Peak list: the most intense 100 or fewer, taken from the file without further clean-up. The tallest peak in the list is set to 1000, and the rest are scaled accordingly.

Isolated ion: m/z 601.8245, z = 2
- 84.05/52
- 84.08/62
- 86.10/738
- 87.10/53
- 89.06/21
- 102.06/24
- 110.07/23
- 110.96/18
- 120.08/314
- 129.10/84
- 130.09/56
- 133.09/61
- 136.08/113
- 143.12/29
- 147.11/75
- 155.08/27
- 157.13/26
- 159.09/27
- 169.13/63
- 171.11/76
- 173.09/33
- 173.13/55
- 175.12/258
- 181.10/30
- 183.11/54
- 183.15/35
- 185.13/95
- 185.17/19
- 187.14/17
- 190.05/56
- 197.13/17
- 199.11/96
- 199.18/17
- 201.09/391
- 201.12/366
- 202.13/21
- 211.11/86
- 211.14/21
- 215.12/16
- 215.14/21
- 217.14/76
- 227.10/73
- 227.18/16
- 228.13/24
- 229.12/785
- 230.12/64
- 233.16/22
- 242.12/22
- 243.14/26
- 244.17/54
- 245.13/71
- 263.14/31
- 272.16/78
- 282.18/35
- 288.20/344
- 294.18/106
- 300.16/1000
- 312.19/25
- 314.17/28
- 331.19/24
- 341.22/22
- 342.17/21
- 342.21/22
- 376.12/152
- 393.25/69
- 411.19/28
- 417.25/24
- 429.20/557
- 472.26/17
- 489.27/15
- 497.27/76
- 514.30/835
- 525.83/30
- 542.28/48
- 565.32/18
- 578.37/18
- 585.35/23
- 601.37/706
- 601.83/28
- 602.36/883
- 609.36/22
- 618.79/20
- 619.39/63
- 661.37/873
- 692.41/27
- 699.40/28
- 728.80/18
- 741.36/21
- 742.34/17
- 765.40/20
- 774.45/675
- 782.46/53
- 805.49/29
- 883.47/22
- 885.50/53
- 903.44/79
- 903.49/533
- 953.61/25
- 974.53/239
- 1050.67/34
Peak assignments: 175.12 y1 +R; 288.20 y2 +L; 417.25 y3 +E; 514.30 y4 +P; 661.37 y5 +F; 331.19 y5^2+; 774.45 y6 +L; 903.49 y7 +E; 974.53 y8 +A; 229.12 b2 +[Formyl]-SI; 300.16 b3 +A; 429.20 b4 +E; 542.28 b5 +L; 497.27 y4-NH3; 211.11 b2-H2O; 411.19 b4-H2O; 201.12 a2; 272.16 a3; 601.83 parent^2+; 157.13 internal-IA-CO; 173.09 internal-AE-CO; 185.13 internal-IA; 199.11 internal-PE-CO; 201.09 internal-AE; 227.10 internal-PE; 243.14 internal-EL; 245.13 internal-FP; 314.17 internal-IAE; 84.05 immonium E-H2O; 86.10 immonium L/I; 102.06 immonium E; 120.08 immonium F; 87.10 immonium L/I isotope; 202.13 a2 isotope; 230.12 b2 isotope
Match: [Formyl]-SIAELFPELR 80% or S[Formyl]IAELFPELR 5%
The doubt is over which residue is modified.
Measured neutral mass: 1201.634 Da

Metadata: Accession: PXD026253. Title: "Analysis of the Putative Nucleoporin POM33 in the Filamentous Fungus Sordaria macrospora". The sample derives from Sordaria macrospora. Sample conditions: material: mycelium; medium: biomalt maize medium (BMM), liquid; time: 3 days growth; extract: anti-TagRFP-T pulldown, in-gel tryptic digest. Digestion protease: trypsin. Measured on Q Exactive HF. The peak lists were processed by MaxQuant, which moves fragments of known charge to their 1+ m/z.